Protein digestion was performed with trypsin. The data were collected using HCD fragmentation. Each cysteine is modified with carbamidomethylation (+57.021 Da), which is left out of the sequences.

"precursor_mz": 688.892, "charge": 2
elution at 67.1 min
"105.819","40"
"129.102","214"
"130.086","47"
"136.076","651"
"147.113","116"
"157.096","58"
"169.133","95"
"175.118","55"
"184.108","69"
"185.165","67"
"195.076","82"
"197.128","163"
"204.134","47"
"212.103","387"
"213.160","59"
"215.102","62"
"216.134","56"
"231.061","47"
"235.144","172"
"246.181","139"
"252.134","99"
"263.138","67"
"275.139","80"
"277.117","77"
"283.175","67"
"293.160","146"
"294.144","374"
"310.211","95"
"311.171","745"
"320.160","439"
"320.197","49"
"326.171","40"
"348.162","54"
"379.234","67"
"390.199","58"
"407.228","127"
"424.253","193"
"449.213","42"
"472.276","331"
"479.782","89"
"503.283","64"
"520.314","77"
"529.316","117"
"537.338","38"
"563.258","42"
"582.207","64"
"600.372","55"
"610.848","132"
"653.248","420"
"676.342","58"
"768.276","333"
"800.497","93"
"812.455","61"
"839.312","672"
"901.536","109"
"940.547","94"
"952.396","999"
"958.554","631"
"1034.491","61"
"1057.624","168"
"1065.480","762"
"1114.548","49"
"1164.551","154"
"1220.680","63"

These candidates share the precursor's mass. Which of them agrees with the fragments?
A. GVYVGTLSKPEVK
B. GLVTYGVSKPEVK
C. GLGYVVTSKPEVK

GVYVGTLSKPEVK, candidate A. b and y ion matches: 13 for A, 4 for B and 4 for C.

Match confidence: 99%
What each peak is: a2 129.102 | y1-17 130.086 | Imm-Y 136.076 | y1 147.113 | b2 157.096 | y2 246.181 | b3 320.160 | int. PEV 326.171 | y4 472.276 | y9^2+ 479.782 | y10-18^2+ 520.314 | y10^2+ 529.316 | y5 600.372 | y11^2+ 610.848 | y8 901.536 | y9-18 940.547 | y9 958.554 | y10 1057.624 | y11 1220.680